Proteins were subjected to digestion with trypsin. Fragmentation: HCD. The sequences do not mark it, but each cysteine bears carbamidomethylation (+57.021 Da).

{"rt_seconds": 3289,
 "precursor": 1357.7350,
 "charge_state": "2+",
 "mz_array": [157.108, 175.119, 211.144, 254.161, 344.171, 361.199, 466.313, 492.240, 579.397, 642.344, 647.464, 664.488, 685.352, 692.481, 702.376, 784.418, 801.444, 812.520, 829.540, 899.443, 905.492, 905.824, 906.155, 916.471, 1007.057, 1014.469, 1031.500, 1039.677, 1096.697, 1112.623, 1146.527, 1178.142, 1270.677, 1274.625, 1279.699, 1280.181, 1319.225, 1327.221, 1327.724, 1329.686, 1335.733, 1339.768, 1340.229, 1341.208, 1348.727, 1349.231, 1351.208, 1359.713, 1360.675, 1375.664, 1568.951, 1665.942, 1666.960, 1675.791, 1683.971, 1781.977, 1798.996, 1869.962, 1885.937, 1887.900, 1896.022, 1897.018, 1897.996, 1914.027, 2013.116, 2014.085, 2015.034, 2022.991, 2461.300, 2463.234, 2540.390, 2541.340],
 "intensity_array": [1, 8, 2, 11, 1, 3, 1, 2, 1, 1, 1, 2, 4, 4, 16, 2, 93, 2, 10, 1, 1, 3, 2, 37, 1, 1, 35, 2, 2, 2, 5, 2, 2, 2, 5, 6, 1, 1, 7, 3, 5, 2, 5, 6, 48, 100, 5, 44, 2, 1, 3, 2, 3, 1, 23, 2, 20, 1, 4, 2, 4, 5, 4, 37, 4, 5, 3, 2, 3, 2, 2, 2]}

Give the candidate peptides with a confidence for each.
RPVLLLHPLGGWTKDDDVPLMWR [99%]

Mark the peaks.
157.108,y1-H2O
175.119,y1
211.144,internal-PL
254.161,b2
344.171,y2-NH3
361.199,y2
466.313,b4
492.240,y3
579.397,b5
664.488,a6
685.352,y5-NH3
692.481,b6
702.376,y5
784.418,y6-NH3
801.444,y6
812.520,b7-NH3
829.540,b7
899.443,y7-NH3
916.471,y7
1007.057,b18 2+
1014.469,y8-NH3
1031.500,y8
1039.677,b9
1096.697,b10
1146.527,y9
1270.677,b22 2+
1274.625,y10
1348.727,precursor-H2O 2+
1349.231,precursor-NH3 2+
1375.664,y11
1568.951,b14
1666.960,b15-NH3
1675.791,y14
1683.971,b15
1781.977,b16-NH3
1798.996,b16
1885.937,y16
1896.022,b17-H2O
1897.018,b17-H2O iso1
1914.027,b17
2022.991,y17
2461.300,y21
2541.340,y22-NH3